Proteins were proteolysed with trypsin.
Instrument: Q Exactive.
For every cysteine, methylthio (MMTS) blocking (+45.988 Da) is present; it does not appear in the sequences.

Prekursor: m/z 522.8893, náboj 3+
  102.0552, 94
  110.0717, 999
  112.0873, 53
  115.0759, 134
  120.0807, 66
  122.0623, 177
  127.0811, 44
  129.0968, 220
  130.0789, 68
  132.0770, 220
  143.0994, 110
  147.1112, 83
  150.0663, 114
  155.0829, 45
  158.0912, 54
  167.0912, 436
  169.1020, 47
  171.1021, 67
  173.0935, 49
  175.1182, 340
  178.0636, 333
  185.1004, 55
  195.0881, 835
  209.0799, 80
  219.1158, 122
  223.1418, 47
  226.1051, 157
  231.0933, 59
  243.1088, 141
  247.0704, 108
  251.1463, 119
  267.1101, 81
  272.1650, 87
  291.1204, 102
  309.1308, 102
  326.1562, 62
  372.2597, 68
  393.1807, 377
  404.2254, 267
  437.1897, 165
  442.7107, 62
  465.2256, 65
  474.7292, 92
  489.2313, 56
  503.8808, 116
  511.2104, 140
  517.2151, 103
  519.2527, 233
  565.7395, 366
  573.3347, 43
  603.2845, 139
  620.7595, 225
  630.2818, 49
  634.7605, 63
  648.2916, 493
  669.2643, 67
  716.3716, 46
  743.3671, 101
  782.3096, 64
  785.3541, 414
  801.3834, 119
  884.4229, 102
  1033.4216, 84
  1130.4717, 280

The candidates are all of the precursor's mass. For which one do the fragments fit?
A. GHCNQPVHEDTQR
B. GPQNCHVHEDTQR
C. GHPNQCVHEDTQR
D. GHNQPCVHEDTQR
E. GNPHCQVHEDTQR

Pick D, GHNQPCVHEDTQR. Compare the matched b and y ions: 10 for A, 10 for B, 12 for C, 16 for D and 9 for E.

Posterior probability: 99%
Peak labels: imm. H = 110.0717, b2 = 195.0881, y5 = 648.2916, a2 = 167.0912, y6 = 785.3541, y6^2 = 393.1807, y9^2 = 565.7395, y1 = 175.1182, y9 = 1130.4717, y3 = 404.2254, y4 = 519.2527, y10-18^2 = 620.7595, b4 = 437.1897, internal NQ = 243.1088, y12^3 = 503.8808, y8^2 = 517.2151, b3 = 309.1308, b3-18 = 291.1204, y7 = 884.4229, imm. E = 102.0552, y8 = 1033.4216, internal HE = 267.1101, b7 = 782.3096, y7^2 = 442.7107, y1-17 = 158.0912, imm. R-17 = 112.0873, y5-18 = 630.2818